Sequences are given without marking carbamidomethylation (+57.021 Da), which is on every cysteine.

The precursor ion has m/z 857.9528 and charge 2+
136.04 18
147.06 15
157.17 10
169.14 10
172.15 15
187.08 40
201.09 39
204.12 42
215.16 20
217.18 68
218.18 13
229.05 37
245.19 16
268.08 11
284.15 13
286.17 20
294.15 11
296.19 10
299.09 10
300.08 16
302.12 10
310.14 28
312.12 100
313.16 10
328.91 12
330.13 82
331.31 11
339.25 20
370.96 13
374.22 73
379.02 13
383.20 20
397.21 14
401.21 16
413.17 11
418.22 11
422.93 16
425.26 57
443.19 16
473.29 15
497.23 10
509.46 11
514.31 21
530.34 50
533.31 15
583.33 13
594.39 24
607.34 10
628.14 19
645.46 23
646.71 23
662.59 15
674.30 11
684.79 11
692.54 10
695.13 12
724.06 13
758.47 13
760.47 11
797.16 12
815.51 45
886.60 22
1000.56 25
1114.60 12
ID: DLTIASNNAGIDGVGLGK (0.99)
Theoretical neutral mass: 1713.8897 Da
Precursor mass error: +0.8 ppm
Cleavages seen: 15 of 17
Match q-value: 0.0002
Measured neutral mass: 1713.891 Da
Stretches of unproven order: D1-L2, G15-L16
Ion assignments: {"y(1)": 147.06, "y(2)": 204.12, "y(4)": 374.22, "y(5)": 473.29, "y(6)": 530.34, "y(7)": 645.46, "y(8)": 758.47, "y(9)": 815.51, "y(10)": 886.60, "y(11)": 1000.56, "y(12)": 1114.60, "b(2)": 229.05, "b(3)": 330.13, "b(4)": 443.19, "b(5)": 514.31, "y(2)-NH3": 187.08, "b(3)-H2O": 312.12, "b(4)-H2O": 425.26, "b(6)-H2O": 583.33, "a(2)": 201.09, "a(3)": 302.12}

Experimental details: Species in the dataset: Rhizobium sp. Leaf68 and Sphingomonas sp. Leaf257. Cell pellets lysed in urea with sonication, reduced, alkylated, trypsin digested, C18 desalted; analysed by nanoUPLC on Orbitrap Fusion Tribrid, 3% ACN/0.1% FA resolubilization. Proteins were proteolysed with trypsin. How were the spectra acquired? On Orbitrap Fusion, using HCD. Low-resolution MS/MS; allow 0.5 m/z on fragment masses.